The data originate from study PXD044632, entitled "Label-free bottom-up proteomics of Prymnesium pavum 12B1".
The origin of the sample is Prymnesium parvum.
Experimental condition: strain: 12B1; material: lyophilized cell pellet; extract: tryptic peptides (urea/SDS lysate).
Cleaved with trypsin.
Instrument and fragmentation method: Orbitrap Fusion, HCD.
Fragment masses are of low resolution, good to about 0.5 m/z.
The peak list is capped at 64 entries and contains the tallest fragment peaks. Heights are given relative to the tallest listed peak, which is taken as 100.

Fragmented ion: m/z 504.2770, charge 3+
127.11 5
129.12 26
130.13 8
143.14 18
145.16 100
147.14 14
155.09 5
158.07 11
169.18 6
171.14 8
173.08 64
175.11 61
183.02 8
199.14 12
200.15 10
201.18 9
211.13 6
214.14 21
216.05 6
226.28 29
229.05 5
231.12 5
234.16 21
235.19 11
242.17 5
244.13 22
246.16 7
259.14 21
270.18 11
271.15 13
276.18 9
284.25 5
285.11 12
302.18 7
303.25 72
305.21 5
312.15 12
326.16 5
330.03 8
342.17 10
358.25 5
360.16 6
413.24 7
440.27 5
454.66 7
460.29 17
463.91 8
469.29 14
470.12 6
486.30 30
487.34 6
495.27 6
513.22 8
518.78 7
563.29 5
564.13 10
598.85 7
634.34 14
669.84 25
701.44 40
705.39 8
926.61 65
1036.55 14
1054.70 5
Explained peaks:
  175.11 y_1
  303.25 y_2
  259.14 y_4 2+
  701.44 y_6
  926.61 y_8
  463.91 y_8 2+
  1054.70 y_9
  563.29 y_10 2+
  598.85 y_11 2+
  634.34 y_12 2+
  669.84 y_13 2+
  705.39 y_14 2+
  173.08 b_2
  244.13 b_3
  518.78 y_9-H2O 2+
  155.09 b_2-H2O
  284.25 b_7-H2O 2+
  145.16 a_2
  358.25 a_5
  158.07 y_1-NH3 or b_4 2+
Putative peptide: TAAAAAQPKPSVDKR
How sure: 90%
PTMs: none
Mass error: -11.3 ppm
Share of listed intensity explained: 54%
Bonds covered: 11 of 14
Source protein: Uncharacterized protein (AB1Y20_011073, A0AB34IPF2)
Protein positions: 987-1001
Organism: Prymnesium parvum
Residues the ladder does not order: P8-K9, P10-S11, V12-D13